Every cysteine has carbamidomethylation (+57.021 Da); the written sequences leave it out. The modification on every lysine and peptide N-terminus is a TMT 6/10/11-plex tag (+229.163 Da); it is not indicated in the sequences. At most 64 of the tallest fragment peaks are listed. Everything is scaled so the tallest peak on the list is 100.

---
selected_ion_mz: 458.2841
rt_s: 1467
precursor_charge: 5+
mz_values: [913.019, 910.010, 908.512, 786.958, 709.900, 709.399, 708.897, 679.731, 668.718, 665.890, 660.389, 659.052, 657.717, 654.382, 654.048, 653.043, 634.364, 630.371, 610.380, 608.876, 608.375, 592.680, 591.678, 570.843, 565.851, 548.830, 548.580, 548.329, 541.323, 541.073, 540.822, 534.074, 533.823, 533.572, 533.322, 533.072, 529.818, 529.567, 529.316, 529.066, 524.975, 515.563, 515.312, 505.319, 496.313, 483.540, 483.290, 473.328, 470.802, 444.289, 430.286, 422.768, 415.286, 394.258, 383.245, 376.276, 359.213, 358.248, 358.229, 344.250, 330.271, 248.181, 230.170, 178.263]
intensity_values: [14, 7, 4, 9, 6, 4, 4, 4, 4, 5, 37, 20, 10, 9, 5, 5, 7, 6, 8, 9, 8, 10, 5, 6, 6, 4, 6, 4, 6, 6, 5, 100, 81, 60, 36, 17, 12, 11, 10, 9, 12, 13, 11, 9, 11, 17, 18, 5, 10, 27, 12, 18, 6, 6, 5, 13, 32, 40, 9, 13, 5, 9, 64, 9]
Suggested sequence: QKPQAERKEEK
Assignment confidence: 0.99
Mods: only the fixed ones
Chemical formula: C89[13C]16H179N23[15N]4O28
Calculated mass: 2286.3831 Da
Bond coverage: 8 of 10
Neutral mass: 2286.384 Da
Labelled peaks: 230.170 [cleaved tag], 358.229 [b1], 358.248 [b2++], 376.276 [y1], 383.245 [y5+++], 470.802 [b4++], 496.313 [y4++], 505.319 [y2], 524.975 [y9+++], 565.851 [y5-NH3++], 570.843 [b6++], 630.371 [y6-NH3++], 634.364 [y3], 665.890 [y7-NH3++], 786.958 [y9++]

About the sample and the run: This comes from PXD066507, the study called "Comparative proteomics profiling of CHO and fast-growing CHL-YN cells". The biological material was derived from Cricetulus griseus. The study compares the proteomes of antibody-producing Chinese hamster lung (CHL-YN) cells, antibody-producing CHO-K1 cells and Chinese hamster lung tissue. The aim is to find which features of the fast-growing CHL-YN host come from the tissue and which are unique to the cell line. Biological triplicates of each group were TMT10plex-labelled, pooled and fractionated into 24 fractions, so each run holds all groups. Recorded for this sample: tmt channels: CHO-K1-IgG cells, CHL-YN-IgG cells, lung tissue (triplicates); fraction: 12. The enzyme used for digestion was trypsin. Mass spectrometer: Orbitrap Fusion Lumos. Fragmentation method: HCD.